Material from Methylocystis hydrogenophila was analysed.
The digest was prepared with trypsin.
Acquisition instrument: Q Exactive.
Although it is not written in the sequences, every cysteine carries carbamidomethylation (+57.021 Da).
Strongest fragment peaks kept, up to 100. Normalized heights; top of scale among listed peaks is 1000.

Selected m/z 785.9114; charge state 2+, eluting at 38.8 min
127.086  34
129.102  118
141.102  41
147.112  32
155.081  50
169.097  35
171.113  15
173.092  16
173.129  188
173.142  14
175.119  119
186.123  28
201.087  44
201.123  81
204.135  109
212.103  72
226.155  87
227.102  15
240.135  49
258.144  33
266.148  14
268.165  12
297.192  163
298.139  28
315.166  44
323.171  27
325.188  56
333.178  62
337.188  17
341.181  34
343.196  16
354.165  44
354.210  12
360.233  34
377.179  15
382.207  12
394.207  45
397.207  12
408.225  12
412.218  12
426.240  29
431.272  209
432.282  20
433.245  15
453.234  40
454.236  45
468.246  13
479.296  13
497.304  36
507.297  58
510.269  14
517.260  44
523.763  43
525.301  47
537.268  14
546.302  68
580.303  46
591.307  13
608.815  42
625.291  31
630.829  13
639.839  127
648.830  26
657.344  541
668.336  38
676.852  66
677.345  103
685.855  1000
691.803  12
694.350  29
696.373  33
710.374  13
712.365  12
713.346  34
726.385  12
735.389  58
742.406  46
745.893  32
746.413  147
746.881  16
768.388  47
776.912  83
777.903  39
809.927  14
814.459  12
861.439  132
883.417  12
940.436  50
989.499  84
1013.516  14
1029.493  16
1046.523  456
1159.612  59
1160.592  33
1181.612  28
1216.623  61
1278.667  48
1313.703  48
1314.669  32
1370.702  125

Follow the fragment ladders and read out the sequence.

The precursor sits at m/z 785.9114 with charge 2+, so the neutral mass is 1569.808 Da.

Reading from the C-terminal end, the y series starts at water plus a proton (19.018):
y1 175.119: +156.101 = R
y3 360.233: +185.114 = a gap that fits G + K (order open)
y4 431.272: +71.039 = A
y5 546.302: +115.030 = D
y7 746.413: +200.111 = a gap that fits L/I + S, or T + V (order open)
y8 861.439: +115.026 = D
y9 989.499: +128.060 = Q
y10 1046.523: +57.024 = G
y11 1159.612: +113.089 = L/I
y12 1216.623: +57.011 = G
y14 1370.702: +154.079 = a gap that fits G + P (order open)
Whole peptide (MH+) minus the last y ion: 200.11 = a gap that fits L/I + S, or T + V (order open)

b series, read from the N-terminus, beginning at a proton (1.007):
b2 201.123: +200.116 = a gap that fits L/I + S, or T + V (order open)
b3 258.144: +57.021 = G
b5 412.218: +154.074 = a gap that fits G + P (order open)
b6 525.301: +113.083 = L/I
b8 710.374: +185.073 = a gap that fits A + N, or G + Q (order open)

Given the precursor mass, the b ion at 258.144 and the y ion at 1216.623 break bonds that are 97.06 apart: P

So far the sequence reads [gap 200.116]GPGLGQD[gap 200.111]DA[gap 185.114]R, with masses in place of the unread parts. Any L could be I.

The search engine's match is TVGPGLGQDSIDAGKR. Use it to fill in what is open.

Gap 200.116 -> TV (200.116)
Gap 200.111 -> SI (200.116)
Gap 185.114 -> GK (185.116)
The whole peptide comes to 1569.811 Da, against 1569.808 measured.

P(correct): 99%
Fragment assignments: 175.119 (y1), 360.233 (y3), 431.272 (y4), 546.302 (y5), 746.413 (y7), 861.439 (y8), 989.499 (y9), 1046.523 (y10), 523.763 (y10^2), 1159.612 (y11), 580.303 (y11^2), 1216.623 (y12), 608.815 (y12^2), 657.344 (y13^2), 1370.702 (y14), 685.855 (y14^2), 735.389 (y15^2), 201.123 (b2), 258.144 (b3), 412.218 (b5), 525.301 (b6), 710.374 (b8), 1029.493 (y10-17), 648.830 (y13-17^2), 676.852 (y14-18^2), 677.345 (y14-17^2), 726.385 (y15-18^2), 240.135 (b3-18), 337.188 (b4-18), 394.207 (b5-18), 507.297 (b6-18), 173.129 (a2), 497.304 (a6), 776.912 (precursor-18^2), 127.086 (GP-28 internal), 155.081 (GP internal), 171.113 (GL internal), 186.123 (GK internal), 212.103 (GPG internal), 268.165 (PGL internal), 325.188 (GPGL internal)